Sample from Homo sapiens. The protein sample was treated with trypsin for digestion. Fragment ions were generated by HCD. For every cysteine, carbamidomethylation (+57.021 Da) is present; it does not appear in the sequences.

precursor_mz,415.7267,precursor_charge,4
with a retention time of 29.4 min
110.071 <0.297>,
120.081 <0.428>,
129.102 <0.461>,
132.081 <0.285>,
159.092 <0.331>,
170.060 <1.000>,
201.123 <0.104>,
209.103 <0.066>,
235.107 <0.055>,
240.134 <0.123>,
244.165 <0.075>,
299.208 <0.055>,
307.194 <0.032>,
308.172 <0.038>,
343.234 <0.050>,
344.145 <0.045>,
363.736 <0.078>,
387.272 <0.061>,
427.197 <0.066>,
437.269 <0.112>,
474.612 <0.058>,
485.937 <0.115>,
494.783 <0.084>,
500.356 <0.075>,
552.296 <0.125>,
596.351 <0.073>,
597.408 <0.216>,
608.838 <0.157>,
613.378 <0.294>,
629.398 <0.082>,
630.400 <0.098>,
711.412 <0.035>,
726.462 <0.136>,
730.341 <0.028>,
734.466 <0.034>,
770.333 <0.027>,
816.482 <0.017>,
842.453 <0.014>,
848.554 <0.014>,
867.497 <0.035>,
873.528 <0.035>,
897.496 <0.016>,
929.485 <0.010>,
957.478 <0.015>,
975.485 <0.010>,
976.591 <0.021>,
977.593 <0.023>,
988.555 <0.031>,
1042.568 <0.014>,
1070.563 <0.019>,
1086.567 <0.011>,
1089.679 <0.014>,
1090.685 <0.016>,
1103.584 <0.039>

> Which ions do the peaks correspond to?
343.23 y3 +PVK | 613.38 y5 +NR | 307.19 y5++ | 726.46 y6 +I | 363.74 y6++ | 873.53 y7 +F | 437.27 y7++ | 988.56 y8 +N(+0.98) | 494.78 y8++ | 1103.58 y9 +D | 552.30 y9++ | 608.84 y10++ +L | 129.10 y1-H2O | 596.35 y5-NH3 | 1086.57 y9-NH3 | 427.20 b3-NH3 | 770.33 b6-NH3 | 344.15 int LDN(+0.98) | 120.08 immonium F | 159.09 immonium W

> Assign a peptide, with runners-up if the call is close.
1) WEKLDN(+0.98)FINRPVK, almost certain, 99%

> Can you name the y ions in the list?
y3, y5, y6, y7, y8, y9 and y10.

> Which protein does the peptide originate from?
Bifunctional ligase/repressor BirA (birA, P06709, Escherichia coli), residues 265 to 277.